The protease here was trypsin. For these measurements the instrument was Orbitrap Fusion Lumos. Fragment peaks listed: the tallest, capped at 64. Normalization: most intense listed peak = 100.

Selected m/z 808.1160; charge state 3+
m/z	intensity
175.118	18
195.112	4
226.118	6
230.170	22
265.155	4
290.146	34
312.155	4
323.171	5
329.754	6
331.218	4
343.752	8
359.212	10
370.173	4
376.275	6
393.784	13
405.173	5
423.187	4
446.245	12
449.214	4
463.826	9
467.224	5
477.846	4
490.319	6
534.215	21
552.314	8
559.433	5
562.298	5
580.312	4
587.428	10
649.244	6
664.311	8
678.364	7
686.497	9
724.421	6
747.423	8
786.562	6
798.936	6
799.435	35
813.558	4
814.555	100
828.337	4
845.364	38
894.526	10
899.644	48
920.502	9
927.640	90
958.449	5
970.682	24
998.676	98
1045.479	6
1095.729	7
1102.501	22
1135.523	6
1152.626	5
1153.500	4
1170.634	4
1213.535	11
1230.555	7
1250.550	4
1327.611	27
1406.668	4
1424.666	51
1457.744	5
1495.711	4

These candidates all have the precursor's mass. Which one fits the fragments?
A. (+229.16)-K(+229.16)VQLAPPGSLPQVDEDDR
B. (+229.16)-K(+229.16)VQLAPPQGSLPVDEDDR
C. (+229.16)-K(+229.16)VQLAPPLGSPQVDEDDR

Candidate B.

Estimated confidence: near certain
Annotated peaks:
y1 175.118
internal PP 195.112
internal PQ 226.118
tag ion 230.170
y2 290.146
internal PVD 312.155
internal PPQ 323.171
b2²⁺ 343.752
internal PQGS 370.173
y3 405.173
y7²⁺ 423.187
internal PPQGS 467.224
y4 534.215
a1 559.433
internal PPQGSL 580.312
b1 587.428
y5 649.244
y12²⁺ 664.311
b2 686.497
a3 786.562
b3 814.555
y7-NH3 828.337
y7 845.364
a4 899.644
b4 927.640
y8 958.449
a5 970.682
b5 998.676
y9 1045.479
b6 1095.729
y10 1102.501
y11-NH3 1213.535
y11 1230.555
y12 1327.611
y13-H2O 1406.668
y13 1424.666
y14 1495.711